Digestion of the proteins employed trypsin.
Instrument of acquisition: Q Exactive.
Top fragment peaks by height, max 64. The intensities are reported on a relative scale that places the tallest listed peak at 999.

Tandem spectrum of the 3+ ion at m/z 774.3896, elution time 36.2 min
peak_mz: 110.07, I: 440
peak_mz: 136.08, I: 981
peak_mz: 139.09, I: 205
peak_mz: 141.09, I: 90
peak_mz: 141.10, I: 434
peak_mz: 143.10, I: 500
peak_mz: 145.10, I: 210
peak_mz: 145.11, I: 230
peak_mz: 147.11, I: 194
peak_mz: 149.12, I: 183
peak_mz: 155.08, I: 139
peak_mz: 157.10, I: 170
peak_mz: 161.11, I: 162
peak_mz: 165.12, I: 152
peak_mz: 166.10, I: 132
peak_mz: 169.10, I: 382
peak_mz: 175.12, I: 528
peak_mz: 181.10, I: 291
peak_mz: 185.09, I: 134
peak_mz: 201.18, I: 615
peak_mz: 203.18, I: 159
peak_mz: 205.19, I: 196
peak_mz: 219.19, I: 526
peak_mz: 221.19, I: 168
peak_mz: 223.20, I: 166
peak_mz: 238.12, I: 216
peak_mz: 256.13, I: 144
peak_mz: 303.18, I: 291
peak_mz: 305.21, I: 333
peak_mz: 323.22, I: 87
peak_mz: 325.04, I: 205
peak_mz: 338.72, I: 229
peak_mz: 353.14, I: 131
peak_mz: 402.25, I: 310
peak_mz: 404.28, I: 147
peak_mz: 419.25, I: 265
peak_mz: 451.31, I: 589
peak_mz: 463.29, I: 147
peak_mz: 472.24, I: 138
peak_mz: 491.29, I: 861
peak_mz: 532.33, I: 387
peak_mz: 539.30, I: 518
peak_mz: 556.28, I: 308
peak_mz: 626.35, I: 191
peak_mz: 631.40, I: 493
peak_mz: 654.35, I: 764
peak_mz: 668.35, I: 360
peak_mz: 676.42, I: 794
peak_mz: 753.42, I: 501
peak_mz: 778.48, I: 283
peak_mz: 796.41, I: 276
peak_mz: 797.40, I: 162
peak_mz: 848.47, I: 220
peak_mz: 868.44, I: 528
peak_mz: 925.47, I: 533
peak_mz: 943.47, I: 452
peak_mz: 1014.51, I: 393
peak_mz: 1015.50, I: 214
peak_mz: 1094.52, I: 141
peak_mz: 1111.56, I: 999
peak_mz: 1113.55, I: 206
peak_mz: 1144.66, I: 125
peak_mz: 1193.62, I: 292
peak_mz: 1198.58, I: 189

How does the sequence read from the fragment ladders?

The precursor ion (m/z 774.3896, charge 3+) has a neutral mass of 2320.147 Da.

y series | from C-terminus | start H2O + H+ (19.018):
y1 175.12: +156.10 = R
y2 303.18: +128.06 = Q
y3 402.25: +99.07 = V
y4 539.30: +137.05 = H
y5 668.35: +129.05 = E
y6 796.41: +128.06 = Q
y7 943.47: +147.06 = F
y8 1014.51: +71.04 = A
y9 1111.56: +97.05 = P
y10 1198.58: +87.02 = S
Subtracting the last y ion from MH+: 1122.57 = an open gap

b series, reading in from the N-terminus, initial value a proton (1.007):
b1 491.29: +490.28 = W with the terminal +304.21
b2 654.35: +163.06 = Y
b3 753.42: +99.07 = V
b4 868.44: +115.02 = D
b5 925.47: +57.03 = G

The complement of y 1198.58 lies 198.11 from b 925.47: maybe P + T; order not shown

Sequence with mass gaps: [+304.2054]-WYVDG(198.11 Da)SPAFQEHVQR.

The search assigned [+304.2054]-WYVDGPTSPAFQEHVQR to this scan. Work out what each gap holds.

- PT: calculated 198.100, observed 198.11
Total: 2320.154 Da calculated, 2320.147 Da from the precursor.

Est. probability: 0.99
Assignments:
110.07,immonium H
136.08,immonium Y
141.10,int PA-28
155.08,int GP
157.10,int SP-28
169.10,int PA
175.12,y1
185.09,int SP
238.12,int GPT-18
256.13,int GPT
303.18,y2
402.25,y3
463.29,a1
472.24,y7^2+
491.29,b1
539.30,y4
556.28,y9^2+
626.35,a2
654.35,b2
668.35,y5
753.42,b3
796.41,y6
868.44,b4
925.47,b5
943.47,y7
1014.51,y8
1094.52,y9-17
1111.56,y9
1198.58,y10